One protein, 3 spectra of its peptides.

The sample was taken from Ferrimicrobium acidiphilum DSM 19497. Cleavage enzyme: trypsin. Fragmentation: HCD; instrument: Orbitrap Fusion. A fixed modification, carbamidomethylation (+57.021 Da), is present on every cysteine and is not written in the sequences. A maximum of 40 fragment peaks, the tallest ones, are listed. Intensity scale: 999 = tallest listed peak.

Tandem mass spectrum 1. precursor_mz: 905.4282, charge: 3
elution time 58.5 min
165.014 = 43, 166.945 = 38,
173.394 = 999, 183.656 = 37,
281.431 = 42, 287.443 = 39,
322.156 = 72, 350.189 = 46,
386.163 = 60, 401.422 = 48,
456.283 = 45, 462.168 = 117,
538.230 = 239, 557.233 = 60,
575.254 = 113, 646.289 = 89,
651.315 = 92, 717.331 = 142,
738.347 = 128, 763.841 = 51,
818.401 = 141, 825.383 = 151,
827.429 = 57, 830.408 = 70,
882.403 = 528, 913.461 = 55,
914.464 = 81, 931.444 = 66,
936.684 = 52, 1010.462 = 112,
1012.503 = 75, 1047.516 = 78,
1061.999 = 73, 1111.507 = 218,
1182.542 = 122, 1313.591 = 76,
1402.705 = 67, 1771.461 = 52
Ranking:
  ADSGMIAALTVLEEMATQGSSLSEM[Oxidation]R [very strong]
Explained peaks:
165.014 = 43 <none>, 166.945 = 38 <none>,
173.394 = 999 <none>, 183.656 = 37 <none>,
281.431 = 42 <none>, 287.443 = 39 <none>,
322.156 = 72 <y_2>, 350.189 = 46 <none>,
386.163 = 60 <none>, 401.422 = 48 <none>,
456.283 = 45 <none>, 462.168 = 117 <b_5>,
538.230 = 239 <y_4>, 557.233 = 60 <none>,
575.254 = 113 <b_6>, 646.289 = 89 <b_7>,
651.315 = 92 <y_5>, 717.331 = 142 <b_8>,
738.347 = 128 <y_6>, 763.841 = 51 <none>,
818.401 = 141 <y_8-64>, 825.383 = 151 <y_7>,
827.429 = 57 <none>, 830.408 = 70 <b_9>,
882.403 = 528 <y_8>, 913.461 = 55 <b_10-18>,
914.464 = 81 <none>, 931.444 = 66 <none>,
936.684 = 52 <none>, 1010.462 = 112 <y_9>,
1012.503 = 75 <none>, 1047.516 = 78 <y_10-64>,
1061.999 = 73 <y_20-17^2>, 1111.507 = 218 <y_10>,
1182.542 = 122 <y_11>, 1313.591 = 76 <y_12>,
1402.705 = 67 <none>, 1771.461 = 52 <none>

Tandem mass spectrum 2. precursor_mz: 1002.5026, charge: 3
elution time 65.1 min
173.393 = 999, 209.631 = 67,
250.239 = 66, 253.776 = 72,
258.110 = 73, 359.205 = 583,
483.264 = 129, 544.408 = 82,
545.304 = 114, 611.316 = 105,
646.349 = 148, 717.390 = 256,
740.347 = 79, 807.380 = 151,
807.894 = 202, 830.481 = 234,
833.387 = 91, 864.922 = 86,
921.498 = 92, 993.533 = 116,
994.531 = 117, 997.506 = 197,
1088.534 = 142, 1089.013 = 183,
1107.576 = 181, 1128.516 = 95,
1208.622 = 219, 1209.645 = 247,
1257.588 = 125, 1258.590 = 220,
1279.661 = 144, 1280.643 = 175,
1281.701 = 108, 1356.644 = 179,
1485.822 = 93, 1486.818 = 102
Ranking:
  AGASPVGAESGLMEVQELATNYLATSVPSR [very strong]
Explained peaks:
173.393 = 999 <none>, 209.631 = 67 <none>,
250.239 = 66 <none>, 253.776 = 72 <none>,
258.110 = 73 <internal-QE>, 359.205 = 583 <y_3>,
483.264 = 129 <b_6>, 544.408 = 82 <none>,
545.304 = 114 <y_5>, 611.316 = 105 <b_8>,
646.349 = 148 <y_6>, 717.390 = 256 <y_7>,
740.347 = 79 <b_9>, 807.380 = 151 <none>,
807.894 = 202 <none>, 830.481 = 234 <y_8>,
833.387 = 91 <none>, 864.922 = 86 <none>,
921.498 = 92 <none>, 993.533 = 116 <y_9>,
994.531 = 117 <y_9 13C>, 997.506 = 197 <b_12>,
1088.534 = 142 <none>, 1089.013 = 183 <none>,
1107.576 = 181 <y_10>, 1128.516 = 95 <b_13>,
1208.622 = 219 <y_11>, 1209.645 = 247 <none>,
1257.588 = 125 <b_14>, 1258.590 = 220 <none>,
1279.661 = 144 <y_12>, 1280.643 = 175 <none>,
1281.701 = 108 <none>, 1356.644 = 179 <b_15>,
1485.822 = 93 <none>, 1486.818 = 102 <none>

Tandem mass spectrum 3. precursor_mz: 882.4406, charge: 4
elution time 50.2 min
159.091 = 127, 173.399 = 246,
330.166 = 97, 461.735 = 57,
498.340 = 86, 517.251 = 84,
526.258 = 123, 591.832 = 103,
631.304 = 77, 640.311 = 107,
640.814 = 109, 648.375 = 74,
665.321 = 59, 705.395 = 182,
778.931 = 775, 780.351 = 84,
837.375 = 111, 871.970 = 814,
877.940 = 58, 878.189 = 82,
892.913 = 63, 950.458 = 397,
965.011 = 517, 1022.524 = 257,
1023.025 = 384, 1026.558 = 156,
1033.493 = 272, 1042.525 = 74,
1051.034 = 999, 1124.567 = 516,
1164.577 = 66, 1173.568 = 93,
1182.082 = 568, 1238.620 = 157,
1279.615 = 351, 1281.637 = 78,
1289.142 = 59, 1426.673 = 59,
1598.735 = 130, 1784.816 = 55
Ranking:
  AEVDHLDGLTLDFGDWWFNLRPSNTEPLLR [very strong]
Explained peaks:
159.091 = 127 <imm. W>, 173.399 = 246 <none>,
330.166 = 97 <internal-TLD>, 461.735 = 57 <none>,
498.340 = 86 <y_4>, 517.251 = 84 <b_10-18^2>,
526.258 = 123 <b_10^2>, 591.832 = 103 <y_10^2>,
631.304 = 77 <b_12-18^2>, 640.311 = 107 <b_12^2>,
640.814 = 109 <b_12^2 13C>, 648.375 = 74 <y_11^2>,
665.321 = 59 <b_6>, 705.395 = 182 <y_12^2>,
778.931 = 775 <y_13^2>, 780.351 = 84 <b_7>,
837.375 = 111 <b_8>, 871.970 = 814 <y_14^2>,
877.940 = 58 <precursor-18^4>, 878.189 = 82 <precursor-17^4>,
892.913 = 63 <b_16^2>, 950.458 = 397 <b_9>,
965.011 = 517 <y_15^2>, 1022.524 = 257 <y_16^2>,
1023.025 = 384 <y_16^2 13C>, 1026.558 = 156 <y_9>,
1033.493 = 272 <b_10-18>, 1042.525 = 74 <y_17-17^2>,
1051.034 = 999 <y_17^2>, 1124.567 = 516 <y_18^2>,
1164.577 = 66 <none>, 1173.568 = 93 <y_19-17^2>,
1182.082 = 568 <y_19^2>, 1238.620 = 157 <y_20^2>,
1279.615 = 351 <b_12>, 1281.637 = 78 <none>,
1289.142 = 59 <y_21^2>, 1426.673 = 59 <b_13>,
1598.735 = 130 <b_15>, 1784.816 = 55 <b_16>

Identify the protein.
Phosphomannomutase/phosphoglucomutase (algC, A0A0D8FVV0).

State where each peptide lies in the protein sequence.
AGASPVGAESGLMEVQELATNYLATSVPSR (109-138), ADSGMIAALTVLEEMATQGSSLSEMR (334-359), AEVDHLDGLTLDFGDWWFNLRPSNTEPLLR (393-422).

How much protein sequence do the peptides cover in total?
The sequence coverage is 86 of 453 residues, equal to 19%.